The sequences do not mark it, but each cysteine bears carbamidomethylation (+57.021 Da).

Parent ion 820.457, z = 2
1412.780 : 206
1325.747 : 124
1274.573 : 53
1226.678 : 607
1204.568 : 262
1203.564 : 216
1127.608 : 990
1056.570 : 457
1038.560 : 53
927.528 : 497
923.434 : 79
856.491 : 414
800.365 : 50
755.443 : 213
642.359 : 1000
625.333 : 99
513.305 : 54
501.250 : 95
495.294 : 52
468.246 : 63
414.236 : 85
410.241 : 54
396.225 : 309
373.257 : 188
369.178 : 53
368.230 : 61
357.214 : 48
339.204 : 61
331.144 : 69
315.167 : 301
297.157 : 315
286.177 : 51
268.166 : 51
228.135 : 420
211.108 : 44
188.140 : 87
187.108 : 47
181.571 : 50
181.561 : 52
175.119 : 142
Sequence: GK(ac)SVVAEATIPGDVVR, near certain, 98%
Mods: acetylation on K2; Calculated mass: 1638.8941 Da; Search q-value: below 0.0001; Protein match: 3-hydroxy-3-methylglutaryl-coenzyme A reductase 1 (HMG1, P12683); Protein positions: 860-875; Observed mass: 1638.899 Da
Explained peaks:
y1+ 175.119
int(SV) 187.108
b2-NH3+ 211.108
b2+ 228.135
int(IPG) 268.166
int(SVV) 286.177
b3-H2O+ 297.157
b3+ 315.167
int(K(ac)SV-H2O) 339.204
int(K(ac)SV) 357.214
int(PGDV) 369.178
y3+ 373.257
b4-H2O+ 396.225
b4+ 414.236
int(PGDVV) 468.246
b5-H2O+ 495.294
b5+ 513.305
y6-NH3+ 625.333
y6+ 642.359
y7+ 755.443
y8+ 856.491
y9+ 927.528
y10-H2O+ 1038.560
y10+ 1056.570
y11+ 1127.608
y12+ 1226.678
y13+ 1325.747
y14+ 1412.780

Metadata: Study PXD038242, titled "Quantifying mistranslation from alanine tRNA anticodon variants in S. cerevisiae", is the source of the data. Sampled organism(s): Saccharomyces cerevisiae. The sample: material: cells; medium: medium lacking leucine and uracil. Digestion protease: trypsin. Acquired on Orbitrap Eclipse with HCD.